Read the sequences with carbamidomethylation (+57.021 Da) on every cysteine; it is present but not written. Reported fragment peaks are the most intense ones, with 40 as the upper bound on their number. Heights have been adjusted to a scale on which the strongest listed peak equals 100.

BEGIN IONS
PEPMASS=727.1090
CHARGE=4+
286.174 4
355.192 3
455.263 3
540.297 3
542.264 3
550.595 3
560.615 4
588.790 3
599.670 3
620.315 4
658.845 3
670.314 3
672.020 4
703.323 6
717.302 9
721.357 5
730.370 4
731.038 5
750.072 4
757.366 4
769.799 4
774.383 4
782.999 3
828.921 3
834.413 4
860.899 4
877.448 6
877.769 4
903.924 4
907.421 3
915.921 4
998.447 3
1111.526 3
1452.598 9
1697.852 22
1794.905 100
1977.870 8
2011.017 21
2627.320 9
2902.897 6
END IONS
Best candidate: GGYPGPMGPPSIPPSFRPEDELEHLTK
Probability: 0.60
Ions assigned: 1794.91 [y15]; 1697.85 [y14]; 717.30 [b8]; 1111.53 [b12]; 998.45 [b11]

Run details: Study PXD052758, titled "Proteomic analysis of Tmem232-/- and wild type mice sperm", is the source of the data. Organism: Mus musculus. Sample conditions: material: sperm from caudal epididymis; time: 8 weeks old; multiplexed genotypes: Tmem232 knockout and wild type. Protease: trypsin. MS/MS acquired on timsTOF Pro. Where isotope peaks gave a fragment's charge, it was converted to its singly charged m/z.